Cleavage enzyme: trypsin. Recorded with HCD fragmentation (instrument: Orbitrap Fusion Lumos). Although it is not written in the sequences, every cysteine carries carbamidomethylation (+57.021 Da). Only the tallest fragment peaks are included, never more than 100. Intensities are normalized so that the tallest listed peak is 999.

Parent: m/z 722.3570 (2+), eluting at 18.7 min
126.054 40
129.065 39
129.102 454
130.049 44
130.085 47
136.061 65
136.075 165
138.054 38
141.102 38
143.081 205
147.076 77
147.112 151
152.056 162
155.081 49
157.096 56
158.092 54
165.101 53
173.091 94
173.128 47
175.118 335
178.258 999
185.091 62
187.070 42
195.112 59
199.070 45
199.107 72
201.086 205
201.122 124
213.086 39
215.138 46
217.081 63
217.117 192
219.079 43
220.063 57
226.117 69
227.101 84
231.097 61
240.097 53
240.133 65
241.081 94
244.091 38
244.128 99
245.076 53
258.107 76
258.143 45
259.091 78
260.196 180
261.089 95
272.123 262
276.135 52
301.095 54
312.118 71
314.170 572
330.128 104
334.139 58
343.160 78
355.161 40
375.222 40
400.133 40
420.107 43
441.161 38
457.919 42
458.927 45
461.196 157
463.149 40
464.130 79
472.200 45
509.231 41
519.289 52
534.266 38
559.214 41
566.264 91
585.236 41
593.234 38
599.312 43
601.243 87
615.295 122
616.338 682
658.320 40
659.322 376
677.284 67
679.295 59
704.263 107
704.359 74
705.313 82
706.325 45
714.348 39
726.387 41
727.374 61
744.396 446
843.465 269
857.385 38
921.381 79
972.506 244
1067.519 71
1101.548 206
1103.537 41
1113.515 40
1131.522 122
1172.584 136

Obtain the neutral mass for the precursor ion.
From (m/z − 1.00728) × 2 we get 1442.699 Da.

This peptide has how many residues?
14 residues.

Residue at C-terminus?
Arginine, written R.

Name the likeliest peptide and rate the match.
AAEAEEVQPTAATR 0.99

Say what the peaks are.
143.081,b2
158.092,y1-NH3
175.118,y1
244.128,a3
272.123,b3
312.118,int. EAE-H2O
330.128,int. EAE
343.160,b4
472.200,b5
519.289,y5
599.312,y6-NH3
601.243,b6
616.338,y6
726.387,y7-H2O
727.374,y7-NH3
744.396,y7
843.465,y8
972.506,y9
1101.548,y10
1172.584,y11

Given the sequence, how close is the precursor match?
Computed m/z 722.3573, giving -0.5 ppm error.

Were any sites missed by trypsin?
Missed cleavages: none.

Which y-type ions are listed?
y1, y5, y6, y7, y8, y9, y10 and y11.